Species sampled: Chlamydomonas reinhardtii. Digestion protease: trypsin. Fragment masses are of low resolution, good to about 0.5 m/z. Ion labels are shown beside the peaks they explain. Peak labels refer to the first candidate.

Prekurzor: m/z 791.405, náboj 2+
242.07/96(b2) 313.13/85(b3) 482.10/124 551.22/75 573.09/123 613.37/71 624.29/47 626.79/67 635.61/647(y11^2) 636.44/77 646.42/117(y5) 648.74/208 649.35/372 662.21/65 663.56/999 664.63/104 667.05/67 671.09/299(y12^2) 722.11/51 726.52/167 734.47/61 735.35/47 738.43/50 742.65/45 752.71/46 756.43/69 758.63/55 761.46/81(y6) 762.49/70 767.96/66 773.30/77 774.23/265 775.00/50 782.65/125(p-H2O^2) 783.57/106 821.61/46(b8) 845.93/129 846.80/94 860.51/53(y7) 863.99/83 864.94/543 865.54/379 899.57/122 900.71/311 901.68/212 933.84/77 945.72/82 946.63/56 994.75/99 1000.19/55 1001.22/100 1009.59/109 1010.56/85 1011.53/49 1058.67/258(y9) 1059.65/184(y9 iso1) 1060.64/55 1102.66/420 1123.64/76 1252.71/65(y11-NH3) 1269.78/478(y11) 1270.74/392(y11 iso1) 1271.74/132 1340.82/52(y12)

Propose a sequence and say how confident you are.
[+42.0106]-AQAPNPTVDELEKK (high)

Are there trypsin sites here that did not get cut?
Uncut after K13; total 1.

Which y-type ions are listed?
y5, y6, y7, y9, y11 and y12.

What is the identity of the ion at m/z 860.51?
m/z 860.51 = y7; the last 7 residues (VDELEKK), charge 1+.